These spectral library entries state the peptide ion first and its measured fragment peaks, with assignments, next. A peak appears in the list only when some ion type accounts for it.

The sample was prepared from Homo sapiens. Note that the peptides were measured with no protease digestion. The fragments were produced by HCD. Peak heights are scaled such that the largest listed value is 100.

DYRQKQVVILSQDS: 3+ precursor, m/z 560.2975
136.075 24 imm(Y)
203.066 56 y2-H2O
221.077 94 y2
251.103 23 a2
331.126 40 y3-H2O
410.208 27 b6++
435.200 21 b3
451.233 23 b7-NH3++
459.746 30 b7++
509.280 44 b8++
565.818 100 b9++
622.356 23 b10++
691.351 25 b5
918.487 23 b7
1017.554 30 b8
1130.630 33 b9
ID confidence: 99%